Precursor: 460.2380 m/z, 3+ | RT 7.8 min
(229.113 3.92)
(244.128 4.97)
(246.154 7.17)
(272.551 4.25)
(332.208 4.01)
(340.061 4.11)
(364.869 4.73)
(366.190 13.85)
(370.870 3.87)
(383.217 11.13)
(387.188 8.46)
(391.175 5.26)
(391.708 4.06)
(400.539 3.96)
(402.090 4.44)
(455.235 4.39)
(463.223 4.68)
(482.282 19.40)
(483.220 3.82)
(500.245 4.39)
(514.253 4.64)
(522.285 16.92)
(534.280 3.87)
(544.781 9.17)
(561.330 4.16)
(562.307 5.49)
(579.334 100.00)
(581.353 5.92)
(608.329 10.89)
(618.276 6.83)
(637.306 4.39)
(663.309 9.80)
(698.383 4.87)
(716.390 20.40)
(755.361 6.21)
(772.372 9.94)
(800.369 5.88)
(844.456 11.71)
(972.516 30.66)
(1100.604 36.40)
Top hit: YDKGAQHPVHAR
Estimated probability: 0.99
Mods: none; Molecular formula: C60H91N21O17; Theoretical neutral mass: 1377.6902 Da; Intensity explained: 69%; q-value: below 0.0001; Source protein: Protease II PtrB (ptrB, A0A0H3C724); Residues: 136-147; Organism: Caulobacter vibrioides
What each peak is: 246.15 is y2 +AR, 383.22 is y3 +H, 482.28 is y4 +V, 579.33 is y5 +P, 716.39 is y6 +H, 844.46 is y7 +Q, 972.52 is y9 +GA, 1100.60 is y10 +K, 608.33 is y11(2+) +D, 663.31 is b6, 800.37 is b7 +H, 366.19 is y3-NH3, 562.31 is y5-NH3, 772.37 is a7, 244.13 is int(DK)

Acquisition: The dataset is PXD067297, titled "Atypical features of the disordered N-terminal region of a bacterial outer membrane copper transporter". Species sampled: Caulobacter vibrioides NA1000. Sample conditions: strain: NA1000; medium: PYE. Enzyme used for proteolysis: trypsin. Instrument: timsTOF Pro.